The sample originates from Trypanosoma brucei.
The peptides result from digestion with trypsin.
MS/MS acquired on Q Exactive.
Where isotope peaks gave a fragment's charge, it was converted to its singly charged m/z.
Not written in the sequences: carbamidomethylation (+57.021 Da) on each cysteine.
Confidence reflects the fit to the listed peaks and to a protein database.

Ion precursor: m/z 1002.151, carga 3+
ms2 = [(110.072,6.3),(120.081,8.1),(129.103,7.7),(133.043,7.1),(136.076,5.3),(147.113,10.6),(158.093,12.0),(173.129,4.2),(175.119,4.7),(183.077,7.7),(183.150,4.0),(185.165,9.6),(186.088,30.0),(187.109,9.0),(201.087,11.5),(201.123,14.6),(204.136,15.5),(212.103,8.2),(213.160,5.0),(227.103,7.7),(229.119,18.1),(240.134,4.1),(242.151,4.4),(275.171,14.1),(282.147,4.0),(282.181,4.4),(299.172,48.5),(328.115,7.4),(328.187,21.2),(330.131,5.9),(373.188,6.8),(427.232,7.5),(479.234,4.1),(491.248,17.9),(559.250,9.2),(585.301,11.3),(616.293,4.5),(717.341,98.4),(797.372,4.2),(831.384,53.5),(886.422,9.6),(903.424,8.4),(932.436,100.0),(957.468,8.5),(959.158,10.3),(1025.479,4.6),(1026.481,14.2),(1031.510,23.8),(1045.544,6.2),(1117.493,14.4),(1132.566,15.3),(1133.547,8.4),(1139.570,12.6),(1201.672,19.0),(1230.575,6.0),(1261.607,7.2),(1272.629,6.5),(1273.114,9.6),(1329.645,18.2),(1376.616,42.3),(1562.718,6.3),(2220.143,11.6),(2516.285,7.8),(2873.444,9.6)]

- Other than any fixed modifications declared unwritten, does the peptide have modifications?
  No reportable modification.

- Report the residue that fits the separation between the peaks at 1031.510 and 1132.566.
  The spacing comes out at 101.056. That corresponds to threonine (T), residue mass 101.048.

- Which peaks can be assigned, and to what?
  y_1 (147.11), y_2 (204.14), y_3 (275.17), y_5 (491.25), y_7 (717.34), y_8 (831.38), y_9 (932.44), y_10 (1031.51), y_11 (1132.57), y_12 (1261.61), y_13 (1376.62), y_15 (1562.72), b_2 (186.09), b_3 (299.17), b_4 (427.23), b_6 (585.30), b_9 (886.42), b_10 (957.47), b_11 (1117.49), b_12 (1230.58), b_13 (1329.65), y_1-H2O (129.10), y_2-NH3 (187.11), b_3-NH3 (282.15), b_8-H2O (797.37), a_2 (158.09), int LS-CO (173.13), int EA-H2O (183.08), int LV-CO (185.17), int EA (201.09), int LS (201.12), int NP (212.10), int LV (213.16), int PE (227.10), int IQ (242.15), imm. C(cam) (133.04)

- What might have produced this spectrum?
  NAIQSATEAACLVLSVDETVTNPESEAGK (secure)

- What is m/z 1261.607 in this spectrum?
  m/z 1261.607, ion y_12, the last 12 residues (ETVTNPESEAGK), charge 1+.

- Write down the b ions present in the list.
  b2, b3, b4, b6, b9, b10, b11, b12 and b13.